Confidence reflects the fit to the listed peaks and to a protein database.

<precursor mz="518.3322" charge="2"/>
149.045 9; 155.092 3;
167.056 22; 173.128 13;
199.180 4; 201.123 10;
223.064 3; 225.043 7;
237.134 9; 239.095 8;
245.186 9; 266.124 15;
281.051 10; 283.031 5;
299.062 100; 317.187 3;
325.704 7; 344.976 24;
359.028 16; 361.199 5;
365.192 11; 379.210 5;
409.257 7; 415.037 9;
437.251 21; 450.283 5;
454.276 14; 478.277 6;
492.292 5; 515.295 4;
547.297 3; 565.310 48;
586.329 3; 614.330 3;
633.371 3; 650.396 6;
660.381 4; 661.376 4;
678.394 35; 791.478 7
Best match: SIVHQIILL
Probability correct: 98%
Modified residues: none; Chemical formula: C49H86N12O12; Monoisotopic mass: 1034.6488 Da; Mass error: +1.0 ppm; Explained intensity: 39%; Species: Madurella mycetomatis; Measured neutral mass: 1034.650 Da; Cleavage: one end was not made by the enzyme; Order taken from the database: S1-I2, V3-H4
Fragment ions:
ion	m/z
b(5)	565.310
b(6)	678.394
b(4)	437.251
a(2)	173.128
internal VHQ	365.192
b(2)	201.123
y(2)	245.186
b(7)	791.478
a(4)	409.257
internal IVHQ	478.277
a(6)	650.396
internal HQII	492.292
internal HQI	379.210
b(6)-H2O	660.381
b(5)-H2O	547.297

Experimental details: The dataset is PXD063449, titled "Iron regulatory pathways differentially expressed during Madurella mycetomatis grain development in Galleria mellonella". The sample is from Madurella mycetomatis. Sample details: strain: MM55; material: mycelia; treatment: iron limitation; time: 7 days; medium: iron-deplete yeast nitrogen base with glucose and glutamine, pH 6.5; extract: SDS lysate, FASP tryptic digest. Protease for the digest: trypsin. Fragmentation by HCD; spectra measured on Q Exactive.